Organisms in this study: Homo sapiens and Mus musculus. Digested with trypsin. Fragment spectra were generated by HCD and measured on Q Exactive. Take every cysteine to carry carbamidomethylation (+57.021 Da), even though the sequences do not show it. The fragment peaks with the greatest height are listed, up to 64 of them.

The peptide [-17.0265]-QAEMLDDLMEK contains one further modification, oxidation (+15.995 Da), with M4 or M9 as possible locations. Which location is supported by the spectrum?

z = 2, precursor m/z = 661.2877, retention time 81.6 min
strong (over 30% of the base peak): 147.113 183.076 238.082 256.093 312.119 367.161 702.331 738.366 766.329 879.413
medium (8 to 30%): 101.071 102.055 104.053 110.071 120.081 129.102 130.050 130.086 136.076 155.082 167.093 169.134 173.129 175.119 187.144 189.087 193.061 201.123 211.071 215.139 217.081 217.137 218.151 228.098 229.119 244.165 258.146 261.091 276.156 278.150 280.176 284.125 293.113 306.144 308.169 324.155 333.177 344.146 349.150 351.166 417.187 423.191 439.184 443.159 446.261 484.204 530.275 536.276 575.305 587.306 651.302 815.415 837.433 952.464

A modification at M9 accounts for b4 at 443.159, y6 at 766.329 and y7 at 879.413, whereas one at M4 does not. The peptide is [-17.0265]-QAEMLDDLM[+15.9949]EK, with the modification on M9.

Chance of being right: 99%
Peak assignments:
b3: 312.119
y6: 766.329
y6-CH4SO: 702.331
b2: 183.076
y7: 879.413
y1: 147.113
y1-H2O: 129.102
immonium M: 104.053
b4: 443.159
y7-CH4SO: 815.415
y3: 423.191
y5: 651.302
immonium E: 102.055
y4: 536.276
y2: 276.156
y1-NH3: 130.086
a2: 155.082
a3: 284.125
internal-LDD: 344.146
y2-H2O: 258.146
y5-CH4SO: 587.306
immonium Q: 101.071